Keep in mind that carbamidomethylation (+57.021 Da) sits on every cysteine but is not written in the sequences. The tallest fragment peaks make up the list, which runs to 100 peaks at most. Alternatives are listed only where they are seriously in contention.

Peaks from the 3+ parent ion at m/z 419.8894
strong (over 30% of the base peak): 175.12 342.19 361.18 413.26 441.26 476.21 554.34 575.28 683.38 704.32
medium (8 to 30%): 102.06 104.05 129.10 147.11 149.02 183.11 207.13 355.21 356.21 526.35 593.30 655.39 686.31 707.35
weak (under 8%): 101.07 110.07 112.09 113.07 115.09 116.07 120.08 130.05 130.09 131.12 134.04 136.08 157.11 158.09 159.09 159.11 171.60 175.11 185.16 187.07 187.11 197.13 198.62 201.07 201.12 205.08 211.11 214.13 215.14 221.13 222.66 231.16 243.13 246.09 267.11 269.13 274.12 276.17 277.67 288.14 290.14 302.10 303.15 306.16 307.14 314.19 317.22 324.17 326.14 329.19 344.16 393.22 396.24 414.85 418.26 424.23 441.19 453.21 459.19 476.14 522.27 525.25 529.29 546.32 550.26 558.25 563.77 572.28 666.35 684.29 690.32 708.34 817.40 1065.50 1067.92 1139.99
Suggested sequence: RGQVLEVDGER [99%]
Modified residues: none | Molecular formula: C51H88N18O19 | Calculated monoisotopic mass: 1256.6473 Da | Precursor error: -0.7 ppm | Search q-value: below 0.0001 | Residues whose order the peaks leave open: R1-G2, G9-E10
Matched peaks:
101.07,imm. Q
102.06,imm. E
112.09,imm. R-NH3
157.11,y_1-H2O
158.09,y_1-NH3
171.60,b_3++
175.12,y_1
187.07,int GE
214.13,b_2
215.14,int LE-CO
221.13,b_4++
243.13,int LE
277.67,b_5++
288.14,y_5++
302.10,int DGE
314.19,a_3
342.19,b_3
344.16,y_3-NH3
361.18,y_3
413.26,a_4
424.23,b_4-NH3
441.26,b_4
459.19,y_4-NH3
476.21,y_4
526.35,a_5
554.34,b_5
558.25,y_5-NH3
575.28,y_5
655.39,a_6
666.35,b_6-NH3
683.38,b_6
686.31,y_6-H2O
704.32,y_6
817.40,y_7

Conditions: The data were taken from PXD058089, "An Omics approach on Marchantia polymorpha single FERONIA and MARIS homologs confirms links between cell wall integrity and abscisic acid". The sample was taken from Marchantia polymorpha. The sample: run type: fraction series; material: thallus with rhizoids; pooled conditions: Tak-1, Tak-2, Mpfer-1, Mpmri-1; extract: strong cation exchange fractionation; fraction: SCX fraction 8. Digestion was done with trypsin. Peptides were fragmented with HCD and the spectra were recorded on Q Exactive Plus.